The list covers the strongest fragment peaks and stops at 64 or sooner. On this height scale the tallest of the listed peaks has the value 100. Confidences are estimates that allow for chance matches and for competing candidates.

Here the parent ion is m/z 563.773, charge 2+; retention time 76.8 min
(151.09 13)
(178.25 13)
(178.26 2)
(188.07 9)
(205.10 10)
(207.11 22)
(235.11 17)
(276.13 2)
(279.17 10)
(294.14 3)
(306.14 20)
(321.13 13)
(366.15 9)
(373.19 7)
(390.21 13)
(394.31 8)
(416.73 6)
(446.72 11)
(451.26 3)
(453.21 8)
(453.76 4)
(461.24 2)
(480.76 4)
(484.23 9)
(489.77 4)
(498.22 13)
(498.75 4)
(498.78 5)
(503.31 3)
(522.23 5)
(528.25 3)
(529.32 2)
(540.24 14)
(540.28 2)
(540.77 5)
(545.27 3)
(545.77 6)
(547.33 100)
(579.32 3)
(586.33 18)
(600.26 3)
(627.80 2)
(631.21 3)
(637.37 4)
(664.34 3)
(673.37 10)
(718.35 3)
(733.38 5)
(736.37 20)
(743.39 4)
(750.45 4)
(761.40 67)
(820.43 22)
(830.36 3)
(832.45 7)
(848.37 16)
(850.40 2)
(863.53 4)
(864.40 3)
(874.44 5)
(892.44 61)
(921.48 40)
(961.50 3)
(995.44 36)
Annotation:
279.17	y2
664.34	y5
761.40	y6
892.44	y7
446.72	y7^2+
528.25	y8^2+
235.11	b2
366.15	b3
600.26	b5
848.37	b7
995.44	b8
498.22	b8^2+
743.39	y6-18
830.36	b7-18
207.11	a2
Putative peptide: AYMPHTFFI
How sure: confident
Mods: none; Theoretical neutral mass: 1125.5317 Da; Intensity explained: 38%; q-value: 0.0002; Protein: UDP-N-acetylglucosamine--peptide N-acetylglucosaminyltransferase 110 kDa subunit (OGT, O15294); Neutral mass: 1125.531 Da
Looks chimeric with: KFNPVSFTW, 2+, precursor 563.29. Ions: y1 205.10, y2 306.14, b3 390.21, y3 453.21, y4 540.24, b5 586.33, b6 673.37, y6 736.37, b7 820.43, y7 850.40, b8 921.48

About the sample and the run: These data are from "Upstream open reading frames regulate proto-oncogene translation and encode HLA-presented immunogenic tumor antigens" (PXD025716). Source species: Homo sapiens. Conditions of this sample: material: CD34-enriched hematopoietic progenitor cells from mobilized blood; clinical group: benign (no hematological malignancy); extract: HLA class I peptides (W6/32 immunoaffinity); method: nano-LC-MS/MS, Orbitrap Fusion Lumos, CID, positive. Which protease was used? None; the peptides were measured undigested. Fragmentation was done with CID.